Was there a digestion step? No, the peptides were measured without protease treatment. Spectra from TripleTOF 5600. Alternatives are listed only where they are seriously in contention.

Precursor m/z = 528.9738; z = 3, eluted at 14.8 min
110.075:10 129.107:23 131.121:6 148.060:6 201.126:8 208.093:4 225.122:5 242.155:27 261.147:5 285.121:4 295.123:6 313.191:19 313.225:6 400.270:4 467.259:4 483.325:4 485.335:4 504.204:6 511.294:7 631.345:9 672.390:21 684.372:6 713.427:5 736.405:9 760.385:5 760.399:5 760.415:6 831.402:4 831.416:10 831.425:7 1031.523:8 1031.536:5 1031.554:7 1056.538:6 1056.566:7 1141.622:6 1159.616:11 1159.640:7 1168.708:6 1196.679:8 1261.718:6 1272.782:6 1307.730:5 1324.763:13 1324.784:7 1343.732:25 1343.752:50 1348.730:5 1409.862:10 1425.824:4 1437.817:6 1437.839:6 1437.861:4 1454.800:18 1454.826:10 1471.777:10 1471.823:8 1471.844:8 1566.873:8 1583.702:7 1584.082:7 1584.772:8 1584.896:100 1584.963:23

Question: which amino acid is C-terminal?
Residue: glutamate (E).

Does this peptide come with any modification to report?
No reportable modification.

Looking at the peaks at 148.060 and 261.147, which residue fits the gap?
The difference is 113.087, which corresponds to leucine or isoleucine (L/I), residue mass 113.084.

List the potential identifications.
1. IQAIKSLAEKQNLE (very strong, 99%)

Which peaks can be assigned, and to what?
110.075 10 ?
129.107 23 ?
131.121 6 ?
148.060 6 y1
201.126 8 ?
208.093 4 ?
225.122 5 b2-NH3
242.155 27 b2
261.147 5 y2
285.121 4 ?
295.123 6 ?
313.191 19 b3
313.225 6 int. AIK
400.270 4 ?
467.259 4 ?
483.325 4 ?
485.335 4 ?
504.204 6 ?
511.294 7 ?
631.345 9 y5
672.390 21 y12++
684.372 6 ?
713.427 5 ?
736.405 9 y13++
760.385 5 y6
760.399 5 ?
760.415 6 ?
831.402 4 ?
831.416 10 ?
831.425 7 y7
1031.523 8 ?
1031.536 5 y9
1031.554 7 ?
1056.538 6 ?
1056.566 7 ?
1141.622 6 y10-H2O
1159.616 11 ?
1159.640 7 y10
1168.708 6 ?
1196.679 8 ?
1261.718 6 ?
1272.782 6 ?
1307.730 5 b12-NH3
1324.763 13 b12
1324.784 7 ?
1343.732 25 ?
1343.752 50 y12
1348.730 5 ?
1409.862 10 a13
1425.824 4 ?
1437.817 6 ?
1437.839 6 b13
1437.861 4 ?
1454.800 18 y13-NH3
1454.826 10 ?
1471.777 10 ?
1471.823 8 y13
1471.844 8 ?
1566.873 8 ?
1583.702 7 ?
1584.082 7 ?
1584.772 8 ?
1584.896 100 precursor
1584.963 23 ?

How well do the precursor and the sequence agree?
Referenced to the computed m/z of 528.9700, the error is +7.1 ppm.